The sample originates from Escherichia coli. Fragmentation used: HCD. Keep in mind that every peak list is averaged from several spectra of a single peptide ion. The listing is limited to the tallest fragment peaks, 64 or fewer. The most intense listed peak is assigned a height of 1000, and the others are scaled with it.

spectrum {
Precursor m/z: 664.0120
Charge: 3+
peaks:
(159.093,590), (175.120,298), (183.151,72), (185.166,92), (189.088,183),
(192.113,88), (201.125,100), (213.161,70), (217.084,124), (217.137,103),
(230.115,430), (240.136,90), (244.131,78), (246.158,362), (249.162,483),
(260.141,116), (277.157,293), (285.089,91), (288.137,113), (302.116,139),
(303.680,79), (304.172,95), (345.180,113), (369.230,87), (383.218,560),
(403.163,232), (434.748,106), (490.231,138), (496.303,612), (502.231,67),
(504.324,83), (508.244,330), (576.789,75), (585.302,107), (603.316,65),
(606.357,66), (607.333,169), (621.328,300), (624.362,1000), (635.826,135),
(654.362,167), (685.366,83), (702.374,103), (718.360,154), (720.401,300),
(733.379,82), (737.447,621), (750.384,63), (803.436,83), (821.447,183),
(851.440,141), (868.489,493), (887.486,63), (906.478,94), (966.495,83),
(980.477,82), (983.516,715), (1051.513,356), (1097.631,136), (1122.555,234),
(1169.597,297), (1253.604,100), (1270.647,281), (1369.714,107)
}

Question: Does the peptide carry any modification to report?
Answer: Nope.

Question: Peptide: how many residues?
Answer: It contains 16 residues.

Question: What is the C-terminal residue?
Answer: Arginine (R)

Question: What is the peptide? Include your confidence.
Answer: SEKYIVTWDMLQIHAR (firm, 99%)

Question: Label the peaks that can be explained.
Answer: 175.120 = y1, 246.158 = y2, 383.218 = y3, 192.113 = y3++, 496.303 = y4, 624.362 = y5, 737.447 = y6, 369.230 = y6++, 868.489 = y7, 434.748 = y7++, 983.516 = y8, 1169.597 = y9, 585.302 = y9++, 1270.647 = y10, 635.826 = y10++, 1369.714 = y11, 685.366 = y11++, 887.486 = y14++, 217.084 = b2, 345.180 = b3, 508.244 = b4, 621.328 = b5, 720.401 = b6, 821.447 = b7, 1122.555 = b9, 1253.604 = b10, 607.333 = y5-NH3, 304.172 = y5-NH3++, 966.495 = y8-NH3, 576.789 = y9-NH3++, 490.231 = b4-H2O, 603.316 = b5-H2O, 803.436 = b7-H2O, 189.088 = a2, 185.166 = int. IV-CO, 201.125 = int. VT, 213.161 = int. IV, 249.162 = int. YI-CO, 260.141 = int. TW-CO, 277.157 = int. YI, 288.137 = int. TW, 302.116 = int. WD, 403.163 = int. TWD, 502.231 = int. VTWD, 504.324 = int. KYIV, 159.093 = imm. W

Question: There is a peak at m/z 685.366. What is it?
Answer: The identity of the m/z 685.366 peak is y11++: the last 11 residues (VTWDMLQIHAR), charge 2+.

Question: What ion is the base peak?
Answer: Assignment for m/z 624.362: y5, i.e. the last 5 residues (QIHAR), charge 1+.